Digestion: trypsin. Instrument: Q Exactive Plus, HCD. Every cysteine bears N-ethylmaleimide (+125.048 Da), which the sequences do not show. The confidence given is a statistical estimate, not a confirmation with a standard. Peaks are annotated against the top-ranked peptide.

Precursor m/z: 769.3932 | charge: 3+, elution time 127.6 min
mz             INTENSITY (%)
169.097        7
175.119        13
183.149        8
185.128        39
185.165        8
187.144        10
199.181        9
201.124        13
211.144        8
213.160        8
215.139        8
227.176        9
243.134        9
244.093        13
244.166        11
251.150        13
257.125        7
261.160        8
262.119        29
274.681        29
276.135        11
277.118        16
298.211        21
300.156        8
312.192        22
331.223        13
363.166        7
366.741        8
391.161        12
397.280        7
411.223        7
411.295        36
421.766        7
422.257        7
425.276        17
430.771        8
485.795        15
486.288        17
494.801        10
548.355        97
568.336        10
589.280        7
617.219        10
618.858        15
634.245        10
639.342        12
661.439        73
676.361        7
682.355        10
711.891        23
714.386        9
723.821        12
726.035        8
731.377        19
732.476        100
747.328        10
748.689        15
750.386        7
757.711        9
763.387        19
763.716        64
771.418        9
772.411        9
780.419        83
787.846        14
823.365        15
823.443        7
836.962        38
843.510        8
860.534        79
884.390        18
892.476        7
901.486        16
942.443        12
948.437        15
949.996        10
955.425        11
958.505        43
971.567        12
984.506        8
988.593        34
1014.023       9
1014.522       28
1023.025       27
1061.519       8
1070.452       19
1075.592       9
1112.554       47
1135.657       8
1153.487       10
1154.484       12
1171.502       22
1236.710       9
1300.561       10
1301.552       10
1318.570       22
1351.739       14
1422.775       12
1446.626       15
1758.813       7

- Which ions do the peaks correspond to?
  y(1) +R[+10.0083] 185.13; y(2) +L 298.21; y(3) +L 411.30; y(4) +H 548.36; y(4)(2+) 274.68; y(5) +I 661.44; y(5)(2+) 331.22; y(6) +A 732.48; y(6)(2+) 366.74; y(7) +Q 860.53; y(7)(2+) 430.77; y(8) +Q 988.59; y(8)(2+) 494.80; y(9) +F 1135.66; y(9)(2+) 568.34; y(10) +T 1236.71; y(10)(2+) 618.86; y(11) +D 1351.74; y(12) +A 1422.78; y(12)(2+) 711.89; y(13)(2+) +H 780.42; y(14)(2+) +L 836.96; y(15)(2+) +E 901.49; y(16)(2+) +N 958.51; y(17)(2+) +E 1023.03; y(17)(3+) 682.36; y(18)(3+) +F 731.38; y(19)(3+) +G 750.39; b(3) +GGF 262.12; b(4) +E 391.16; b(6) +NE 634.25; b(7) +L 747.33; b(8) +H 884.39; b(9) +A 955.43; b(10) +D 1070.45; b(11) +T 1171.50; b(12) +F 1318.57; b(13) +Q 1446.63; b(13)(2+) 723.82; b(14)(2+) +Q 787.85; b(15)(2+) +A 823.37; b(16) +I 1758.81; b(17)(2+) +H 948.44; b(19)(2+) +LL 1061.52; y(7)-NH3 843.51; y(7)-NH3(2+) 422.26; y(8)-NH3 971.57; y(8)-NH3(2+) 486.29; y(13)-H2O(2+) 771.42; y(15)-H2O(2+) 892.48; y(16)-NH3(2+) 950.00; y(17)-H2O(2+) 1014.02; b(6)-NH3 617.22; b(11)-H2O 1153.49; b(11)-NH3 1154.48; b(12)-H2O 1300.56; b(12)-NH3 1301.55; a(4) 363.17; precursor-H2O(3+) 763.39; precursor-NH3(3+) 763.72; internal LL-CO 199.18; internal EL-CO 215.14; internal LL 227.18; internal EL 243.13; internal EN 244.09; internal LH 251.15; internal QQ 257.13; internal FQ 276.14; internal FE 277.12

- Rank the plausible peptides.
  GGFENELHADTFQQAIHLLR[+10.0083]
Confidence: 99%
Other possibilities: -